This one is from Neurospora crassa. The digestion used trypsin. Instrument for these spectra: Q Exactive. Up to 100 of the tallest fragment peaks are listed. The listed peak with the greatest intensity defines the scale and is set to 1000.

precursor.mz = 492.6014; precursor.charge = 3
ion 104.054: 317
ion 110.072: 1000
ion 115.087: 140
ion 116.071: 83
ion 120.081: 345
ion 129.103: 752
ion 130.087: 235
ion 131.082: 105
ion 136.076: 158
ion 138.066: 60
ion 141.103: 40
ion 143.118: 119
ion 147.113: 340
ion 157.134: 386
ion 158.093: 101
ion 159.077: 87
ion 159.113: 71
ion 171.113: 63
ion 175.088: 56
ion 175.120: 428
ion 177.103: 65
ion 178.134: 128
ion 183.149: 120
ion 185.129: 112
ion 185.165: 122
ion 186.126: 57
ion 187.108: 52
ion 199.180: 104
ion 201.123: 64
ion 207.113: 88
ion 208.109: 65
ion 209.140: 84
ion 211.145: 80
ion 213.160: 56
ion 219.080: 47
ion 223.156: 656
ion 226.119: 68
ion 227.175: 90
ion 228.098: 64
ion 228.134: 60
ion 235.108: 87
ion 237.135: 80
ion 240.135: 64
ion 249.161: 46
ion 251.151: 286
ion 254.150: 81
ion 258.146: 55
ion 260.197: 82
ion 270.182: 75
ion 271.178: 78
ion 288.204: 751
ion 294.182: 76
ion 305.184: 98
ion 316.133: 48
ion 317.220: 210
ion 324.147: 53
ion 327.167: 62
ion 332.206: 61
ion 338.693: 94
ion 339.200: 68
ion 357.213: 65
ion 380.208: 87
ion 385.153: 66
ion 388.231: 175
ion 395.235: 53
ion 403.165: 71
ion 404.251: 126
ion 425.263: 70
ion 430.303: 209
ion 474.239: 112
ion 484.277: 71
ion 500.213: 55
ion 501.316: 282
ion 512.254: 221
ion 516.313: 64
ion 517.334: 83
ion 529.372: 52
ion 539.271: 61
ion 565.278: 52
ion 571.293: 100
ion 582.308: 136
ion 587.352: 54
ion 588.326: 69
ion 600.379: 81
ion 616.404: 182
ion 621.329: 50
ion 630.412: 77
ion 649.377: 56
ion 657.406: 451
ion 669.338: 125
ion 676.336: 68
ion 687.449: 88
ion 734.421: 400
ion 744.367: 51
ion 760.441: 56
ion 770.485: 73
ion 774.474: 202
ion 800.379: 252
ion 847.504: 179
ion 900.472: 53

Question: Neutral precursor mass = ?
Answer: 1474.782 Da, found by subtracting 1.00728 from the m/z and multiplying the difference by 3.

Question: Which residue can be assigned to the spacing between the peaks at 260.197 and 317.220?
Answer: Subtraction gives 57.023, which matches the residue mass of glycine (G) (57.021).

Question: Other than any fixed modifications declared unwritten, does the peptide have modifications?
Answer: No, nothing to report.

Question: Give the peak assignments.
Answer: {"imm M": 104.054, "y1-H2O": 129.103, "y1-NH3": 130.087, "y1": 147.113, "y3++": 159.113, "b2-NH3": 211.145, "y2": 260.197, "y3": 317.220, "y4": 430.303, "b4": 474.239, "y5": 529.372, "b5": 571.293, "y6": 616.404, "y8": 774.474}

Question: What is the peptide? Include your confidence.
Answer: VKMDPMSASVIGIK (confidence 99%)

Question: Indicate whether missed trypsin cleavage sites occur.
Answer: Cleavage did not occur after K2; the total is 1.

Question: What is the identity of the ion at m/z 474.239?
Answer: The peak at m/z 474.239 is assigned to b4, which represents the first 4 residues (VKMD), charge 1+.

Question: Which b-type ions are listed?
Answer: b4 and b5.

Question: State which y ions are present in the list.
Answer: y1, y2, y3, y4, y5, y6 and y8.